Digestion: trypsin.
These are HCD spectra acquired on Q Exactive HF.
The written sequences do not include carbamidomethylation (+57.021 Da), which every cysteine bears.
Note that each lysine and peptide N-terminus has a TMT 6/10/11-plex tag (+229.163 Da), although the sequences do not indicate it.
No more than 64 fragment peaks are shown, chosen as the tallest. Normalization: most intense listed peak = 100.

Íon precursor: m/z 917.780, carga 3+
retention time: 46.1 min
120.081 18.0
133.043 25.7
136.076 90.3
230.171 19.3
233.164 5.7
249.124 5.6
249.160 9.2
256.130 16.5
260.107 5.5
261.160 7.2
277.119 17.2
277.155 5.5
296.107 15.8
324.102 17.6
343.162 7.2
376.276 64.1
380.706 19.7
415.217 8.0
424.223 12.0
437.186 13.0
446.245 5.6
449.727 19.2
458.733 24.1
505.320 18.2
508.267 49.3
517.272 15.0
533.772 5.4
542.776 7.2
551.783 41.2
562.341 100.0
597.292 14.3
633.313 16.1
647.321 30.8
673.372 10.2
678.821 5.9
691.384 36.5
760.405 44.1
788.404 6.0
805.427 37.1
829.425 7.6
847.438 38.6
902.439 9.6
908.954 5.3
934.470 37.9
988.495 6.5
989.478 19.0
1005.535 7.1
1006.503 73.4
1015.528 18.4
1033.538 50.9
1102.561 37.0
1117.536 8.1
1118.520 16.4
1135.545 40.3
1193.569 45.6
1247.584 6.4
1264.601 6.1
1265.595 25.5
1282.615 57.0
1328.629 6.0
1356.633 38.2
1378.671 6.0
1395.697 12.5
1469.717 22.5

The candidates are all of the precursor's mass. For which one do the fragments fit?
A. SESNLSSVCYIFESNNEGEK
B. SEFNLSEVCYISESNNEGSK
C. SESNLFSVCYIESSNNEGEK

A. b and y ions that find a matching peak: 18 for A, 3 for B and 9 for C.

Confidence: 0.99
Ions assigned: 120.08: F immonium, 133.04: C(cam) immonium, 136.08: Y immonium, 230.17: whole tag, 233.16: IF-CO internal, 249.12: FE-CO internal, 249.16: YI-CO internal, 260.11: VC internal, 261.16: IF internal, 277.12: FE internal, 277.16: YI internal, 296.11: CY-CO internal, 324.10: CY internal, 376.28: y1, 424.22: YIF internal, 437.19: CYI internal, 446.25: b2, 505.32: y2, 562.34: y3, 647.32: b4, 673.37: y4-H2O, 691.38: y4, 760.41: b5, 788.40: y5-NH3, 805.43: y5, 829.43: b6-H2O, 847.44: b6, 902.44: y6-NH3, 934.47: b7, 988.50: y7-H2O, 989.48: y7-NH3, 1006.50: y7, 1015.53: b8-H2O, 1033.54: b8, 1117.54: y8-H2O, 1118.52: y8-NH3, 1135.55: y8, 1193.57: b9, 1264.60: y9-H2O, 1265.60: y9-NH3, 1282.62: y9, 1356.63: b10, 1378.67: y10-NH3, 1395.70: y10, 1469.72: b11